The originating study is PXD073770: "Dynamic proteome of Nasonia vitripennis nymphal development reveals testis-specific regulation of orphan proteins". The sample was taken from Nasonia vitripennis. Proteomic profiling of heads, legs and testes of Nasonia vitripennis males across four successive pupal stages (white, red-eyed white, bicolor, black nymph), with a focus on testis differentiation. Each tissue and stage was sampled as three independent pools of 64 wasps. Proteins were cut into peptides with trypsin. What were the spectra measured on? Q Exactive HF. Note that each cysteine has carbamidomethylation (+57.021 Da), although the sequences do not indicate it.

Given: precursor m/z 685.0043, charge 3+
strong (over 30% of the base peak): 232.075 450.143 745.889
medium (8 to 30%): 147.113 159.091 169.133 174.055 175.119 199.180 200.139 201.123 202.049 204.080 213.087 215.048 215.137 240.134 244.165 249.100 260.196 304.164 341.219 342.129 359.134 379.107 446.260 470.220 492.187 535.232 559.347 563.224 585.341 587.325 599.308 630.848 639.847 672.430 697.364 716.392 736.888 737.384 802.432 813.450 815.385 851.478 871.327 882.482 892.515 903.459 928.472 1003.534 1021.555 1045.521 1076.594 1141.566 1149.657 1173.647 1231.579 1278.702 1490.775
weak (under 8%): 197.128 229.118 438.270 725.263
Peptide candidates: {"ACW[+31.9898]IPDEKEGYLLGEIK": "fairly high"}
Mods: dioxidation on W3
Molecular formula: C92H141N21O30S
Calculated mass: 2051.9874 Da
Mass error: +1.8 ppm
Matched intensity: 57%
Cleavages seen: 13 of 16
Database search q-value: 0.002
Neutral mass: 2051.991 Da
Residues whose order the peaks leave open: A1-C2, G10-Y11, G14-E15
Peaks accounted for:
147.113  y1
159.091  immonium W
204.080  a2
213.087  internal PD
232.075  b2
260.196  y2
342.129  internal PDE
379.107  internal CW[+31.9898]
446.260  y4
450.143  b3
535.232  a4
559.347  y5
563.224  b4
630.848  y11-H2O++
639.847  y11++
672.430  y6
697.364  y12++
736.888  y13-H2O++
737.384  y13-NH3++
745.889  y13++
802.432  y14++
892.515  y8
1003.534  y9-H2O
1021.555  y9
1149.657  y10
1278.702  y11
1490.775  y13